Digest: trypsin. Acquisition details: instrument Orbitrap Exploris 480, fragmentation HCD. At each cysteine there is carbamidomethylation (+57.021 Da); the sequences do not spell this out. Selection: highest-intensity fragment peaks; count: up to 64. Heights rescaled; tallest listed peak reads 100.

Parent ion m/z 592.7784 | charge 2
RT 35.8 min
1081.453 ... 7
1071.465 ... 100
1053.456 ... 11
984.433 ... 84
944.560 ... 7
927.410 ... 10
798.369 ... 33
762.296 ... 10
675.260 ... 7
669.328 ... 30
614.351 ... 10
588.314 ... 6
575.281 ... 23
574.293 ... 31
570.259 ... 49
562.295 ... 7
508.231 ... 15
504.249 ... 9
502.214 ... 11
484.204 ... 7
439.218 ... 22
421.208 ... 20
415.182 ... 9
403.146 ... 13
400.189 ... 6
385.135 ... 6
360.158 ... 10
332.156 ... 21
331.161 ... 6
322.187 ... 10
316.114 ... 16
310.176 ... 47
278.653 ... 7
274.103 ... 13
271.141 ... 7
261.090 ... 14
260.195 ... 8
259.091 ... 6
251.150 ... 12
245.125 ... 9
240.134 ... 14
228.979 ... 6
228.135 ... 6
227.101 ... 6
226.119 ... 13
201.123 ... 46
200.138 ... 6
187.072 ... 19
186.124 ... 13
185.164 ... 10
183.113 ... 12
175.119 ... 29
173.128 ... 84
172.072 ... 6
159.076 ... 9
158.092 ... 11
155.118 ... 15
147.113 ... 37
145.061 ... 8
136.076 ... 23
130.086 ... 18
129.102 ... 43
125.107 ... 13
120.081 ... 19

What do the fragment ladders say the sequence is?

A neutral mass of 1183.542 Da follows from the precursor at m/z 592.7784 with charge 2+.

y series read C-terminus first; origin at water plus a proton (19.018):
y1 147.113: +128.095 = K
y2 310.176: +163.063 = Y
y3 439.218: +129.042 = E
y4 570.259: +131.041 = M
y5 669.328: +99.069 = V
y6 798.369: +129.041 = E
y7 927.410: +129.041 = E
y8 984.433: +57.023 = G
y9 1071.465: +87.032 = S
Difference between MH+ and the last y ion: 113.08 = L/I

Spectrum assigned to LSGEEVMEYK (calc. 1183.543 Da). The mass differences alone cannot distinguish L from I.

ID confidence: near certain
Ion assignments:
- 147.113: y1 +K
- 310.176: y2 +Y
- 439.218: y3 +E
- 570.259: y4 +M
- 669.328: y5 +V
- 798.369: y6 +E
- 927.410: y7 +E
- 984.433: y8 +G
- 1071.465: y9 +S
- 201.123: b2 +LS
- 129.102: y1-18
- 130.086: y1-17
- 421.208: y3-18
- 484.204: y8-17^2
- 1053.456: y9-18
- 183.113: b2-18
- 240.134: b3-18
- 173.128: a2
- 145.061: internal-SG
- 159.076: internal-GE-28
- 187.072: internal-GE
- 259.091: internal-EE
- 261.090: internal-ME
- 274.103: internal-SGE
- 316.114: internal-GEE
- 360.158: internal-EVM
- 403.146: internal-SGEE
- 415.182: internal-GEEV
- 136.076: imm Y